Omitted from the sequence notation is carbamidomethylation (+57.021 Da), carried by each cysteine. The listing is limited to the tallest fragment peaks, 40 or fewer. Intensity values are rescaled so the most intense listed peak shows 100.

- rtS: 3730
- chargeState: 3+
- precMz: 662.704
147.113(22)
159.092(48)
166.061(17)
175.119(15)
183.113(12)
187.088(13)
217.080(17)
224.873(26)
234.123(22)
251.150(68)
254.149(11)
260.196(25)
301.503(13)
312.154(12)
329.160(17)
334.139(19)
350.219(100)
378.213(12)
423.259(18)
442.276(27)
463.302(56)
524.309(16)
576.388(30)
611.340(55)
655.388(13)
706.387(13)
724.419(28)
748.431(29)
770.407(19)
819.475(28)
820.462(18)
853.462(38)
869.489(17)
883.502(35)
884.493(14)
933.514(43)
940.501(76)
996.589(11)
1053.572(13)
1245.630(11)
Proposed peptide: LHVIIGDANLSEISTYLK [firm]
Matched intensity: 64%
Cleavages seen: 15 of 17
Precursor neutral mass: 1985.090 Da
Order not shown by the fragments: L1-H2, G6-D7
Assignments: 147.113 y1, 260.196 y2, 423.259 y3, 524.309 y4, 611.340 y5, 724.419 y6, 853.462 y7, 940.501 y8, 1053.572 y9, 251.150 b2, 350.219 b3, 463.302 b4, 576.388 b5, 748.431 b7, 819.475 b8, 933.514 b9, 254.149 y4-NH3++, 1245.630 b12-NH3, 217.080 internal-SE
Likely interfering peptide: AAWLLDNVPGLR, charge 2, m/z 662.87; its peaks: 175.119 y1, 329.160 b3, 442.276 y4, 655.388 y6, 883.502 y8, 996.589 y9

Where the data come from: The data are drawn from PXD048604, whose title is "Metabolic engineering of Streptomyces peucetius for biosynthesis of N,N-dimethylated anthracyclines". The biological source of the sample is Streptomyces peucetius subsp. caesius. Digestion was done with trypsin. Mass spectrometer: Q Exactive HF. Fragmentation method: HCD.